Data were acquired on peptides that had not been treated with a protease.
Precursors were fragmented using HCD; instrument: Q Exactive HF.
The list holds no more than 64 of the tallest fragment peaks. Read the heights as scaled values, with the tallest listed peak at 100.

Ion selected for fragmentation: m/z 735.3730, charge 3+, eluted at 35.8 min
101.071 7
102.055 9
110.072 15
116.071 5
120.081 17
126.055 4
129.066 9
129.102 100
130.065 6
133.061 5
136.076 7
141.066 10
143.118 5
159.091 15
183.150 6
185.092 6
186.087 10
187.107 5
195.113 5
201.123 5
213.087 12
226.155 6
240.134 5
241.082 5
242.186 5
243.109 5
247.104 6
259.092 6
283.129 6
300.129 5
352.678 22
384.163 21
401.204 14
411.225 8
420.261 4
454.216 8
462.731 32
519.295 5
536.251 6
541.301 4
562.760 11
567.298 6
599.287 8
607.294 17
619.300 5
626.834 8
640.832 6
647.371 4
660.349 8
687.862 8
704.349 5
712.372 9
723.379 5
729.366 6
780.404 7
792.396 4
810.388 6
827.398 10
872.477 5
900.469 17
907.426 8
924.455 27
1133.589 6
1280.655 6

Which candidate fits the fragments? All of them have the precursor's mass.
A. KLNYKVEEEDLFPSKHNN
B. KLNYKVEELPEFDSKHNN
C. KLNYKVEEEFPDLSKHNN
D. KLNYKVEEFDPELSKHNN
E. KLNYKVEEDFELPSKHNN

Answer: C
Matching b and y ions: 8 for A, 6 for B, 14 for C, 7 for D and 6 for E.

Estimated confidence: very strong, 99%
Fragment annotation:
102.06 E immonium
110.07 H immonium
120.08 F immonium
133.06 y1
136.08 Y immonium
242.19 b2
247.10 y2
384.16 y3
454.22 y8-NH3^2
462.73 y8^2
519.30 b4
541.30 int PDLSK
567.30 b9^2
599.29 y5
640.83 b10^2
712.37 y6
729.37 p-H2O^3
827.40 y7
907.43 y8-NH3
924.46 y8
1133.59 b9
1280.66 b10